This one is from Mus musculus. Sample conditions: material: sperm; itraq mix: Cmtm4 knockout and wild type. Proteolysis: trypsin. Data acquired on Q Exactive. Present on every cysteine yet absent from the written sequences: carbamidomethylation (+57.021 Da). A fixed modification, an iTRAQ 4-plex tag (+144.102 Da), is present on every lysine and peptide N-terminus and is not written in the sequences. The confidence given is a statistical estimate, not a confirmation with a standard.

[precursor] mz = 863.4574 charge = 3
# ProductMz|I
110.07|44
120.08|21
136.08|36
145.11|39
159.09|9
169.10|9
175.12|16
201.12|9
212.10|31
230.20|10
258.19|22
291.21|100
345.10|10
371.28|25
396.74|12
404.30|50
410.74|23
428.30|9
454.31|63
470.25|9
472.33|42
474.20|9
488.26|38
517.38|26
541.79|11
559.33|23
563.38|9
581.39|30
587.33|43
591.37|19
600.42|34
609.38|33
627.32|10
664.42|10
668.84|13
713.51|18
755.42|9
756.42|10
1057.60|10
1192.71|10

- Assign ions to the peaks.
  y1 291.21, b3-H2O 454.31, y2 404.30, imm(H) 110.07, b3 472.33, intact tag 145.11, y4-CH4SO 600.42, b4 609.38, internal PN 212.10, a4 581.39, y3 517.38, b2 371.28, b6^2 410.74, b1 258.19, imm(F) 120.08, b4-H2O 591.37, y5-CH4SO 713.51, b11-H2O^2 668.84, b8^2 541.79, y4 664.42, y8-CH4SO 1057.60, internal DND 345.10, b10^2 627.32, a1 230.20, internal PNFN[Deamidated] 474.20

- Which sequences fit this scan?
  IITHPNFN[Deamidated]GNTLDNDIM[Oxidation]LIK (0.95)

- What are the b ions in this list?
  b1, b2, b3, b4, b6, b8 and b10.

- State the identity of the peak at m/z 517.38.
  m/z 517.38, ion y3, the last 3 residues (LIK), charge 1+.

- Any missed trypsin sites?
  None.